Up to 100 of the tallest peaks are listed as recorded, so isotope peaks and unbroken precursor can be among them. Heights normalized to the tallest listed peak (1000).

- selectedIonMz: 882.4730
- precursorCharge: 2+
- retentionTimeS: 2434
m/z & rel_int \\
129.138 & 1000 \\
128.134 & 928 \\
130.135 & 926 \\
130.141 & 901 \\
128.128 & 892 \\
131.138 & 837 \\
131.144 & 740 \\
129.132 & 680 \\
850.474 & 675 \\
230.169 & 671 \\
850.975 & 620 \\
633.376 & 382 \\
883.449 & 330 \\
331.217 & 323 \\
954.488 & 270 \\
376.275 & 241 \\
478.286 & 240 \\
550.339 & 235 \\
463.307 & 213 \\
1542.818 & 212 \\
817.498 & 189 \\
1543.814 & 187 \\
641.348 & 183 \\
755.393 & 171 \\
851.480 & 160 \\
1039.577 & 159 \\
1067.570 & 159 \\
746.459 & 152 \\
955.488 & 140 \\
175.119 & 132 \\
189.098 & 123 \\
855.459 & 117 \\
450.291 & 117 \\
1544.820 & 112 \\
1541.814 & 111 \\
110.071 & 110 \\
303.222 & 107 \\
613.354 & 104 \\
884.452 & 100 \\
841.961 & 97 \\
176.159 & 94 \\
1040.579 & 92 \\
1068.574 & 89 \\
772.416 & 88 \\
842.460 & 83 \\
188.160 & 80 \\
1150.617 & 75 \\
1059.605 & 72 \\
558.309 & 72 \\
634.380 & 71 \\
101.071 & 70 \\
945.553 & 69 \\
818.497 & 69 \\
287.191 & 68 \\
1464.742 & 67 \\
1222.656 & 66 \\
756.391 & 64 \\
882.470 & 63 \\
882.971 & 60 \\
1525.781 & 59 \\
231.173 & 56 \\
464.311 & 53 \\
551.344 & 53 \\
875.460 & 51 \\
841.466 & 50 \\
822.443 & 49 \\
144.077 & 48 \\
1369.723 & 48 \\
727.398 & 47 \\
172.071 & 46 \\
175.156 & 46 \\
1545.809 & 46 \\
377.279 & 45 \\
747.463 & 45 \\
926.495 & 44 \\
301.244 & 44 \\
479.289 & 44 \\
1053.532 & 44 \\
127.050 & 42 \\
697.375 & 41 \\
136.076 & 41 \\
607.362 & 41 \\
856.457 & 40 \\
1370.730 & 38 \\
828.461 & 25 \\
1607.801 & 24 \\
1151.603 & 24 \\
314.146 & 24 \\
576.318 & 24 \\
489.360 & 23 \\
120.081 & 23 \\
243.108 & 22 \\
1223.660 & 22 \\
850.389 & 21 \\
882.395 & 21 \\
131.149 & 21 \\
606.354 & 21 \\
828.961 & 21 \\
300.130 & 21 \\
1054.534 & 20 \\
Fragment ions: 376.275 y1 +K[TMT6plex], 463.307 y2 +S, 550.339 y3 +S, 697.375 y4 +M[Oxidation], 331.217 b1 +[TMT6plex]-T, 478.286 b2 +F, 641.348 b3 +Y, 755.393 b4 +N, 954.488 b6 +QA, 1067.570 b7 +I, 633.376 y4-CH4SO, 746.459 y5-CH4SO, 817.498 y6-CH4SO, 945.553 y7-CH4SO, 1059.605 y8-CH4SO, 1222.656 y9-CH4SO, 1369.723 y10-CH4SO, 303.222 a1, 450.291 a2, 613.354 a3, 727.398 a4, 926.495 a6, 1039.577 a7, 850.474 prec-CH4SO²⁺, 882.470 prec²⁺, 314.146 internal-NQA, 101.071 immonium Q, 120.081 immonium F, 136.076 immonium Y, 230.169 cleaved tag, 128.128 reporter ion, 128.134 reporter ion, 129.132 reporter ion, 129.138 reporter ion, 130.135 reporter ion, 130.141 reporter ion, 131.138 reporter ion, 131.144 reporter ion, 131.149 reporter ion, 231.173 cleaved tag iso1, 377.279 y1 iso1, 464.311 y2 iso1, 479.289 b2 iso1, 551.344 y3 iso1, 634.380 y4-CH4SO iso1, 747.463 y5-CH4SO iso1, 756.391 b4 iso1, 818.497 y6-CH4SO iso1, 850.975 prec-CH4SO²⁺ iso1, 851.480 prec-CH4SO²⁺ iso2, 882.971 prec²⁺ iso1, 955.488 b6 iso1, 1040.579 a7 iso1, 1068.574 b7 iso1, 1223.660 y9-CH4SO iso1, 1370.730 y10-CH4SO iso1
Best hit: [TMT6plex]-TFYNQAIM[Oxidation]SSK[TMT6plex]
Confidence in the match: 99%
Competing matches: n/a
Mods: a TMT 6/10/11-plex tag on the N-terminus, oxidation on M8 and a TMT 6/10/11-plex tag on K11 | Elemental formula: C73[13C]8H128N16[15N]2O23S | Mass error: -0.9 ppm | Share of listed intensity explained: 82% | Bond coverage: 9 of 10 | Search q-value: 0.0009 | Source protein: Methylcrotonoyl-CoA carboxylase beta chain, mitochondrial (MCCC2, Q9HCC0) | Taxon: Homo sapiens | Neutral mass: 1762.931 Da

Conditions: The analysed material came from Homo sapiens. The sample: strain: A549; material: cells; time: 3 days after transfection; medium: DMEM with 10% fetal calf serum; mixed conditions: siControl and siKMT9alpha knock-down, 4 replicates each. Proteolytic enzyme: trypsin. Spectra were recorded on Q Exactive using HCD fragmentation.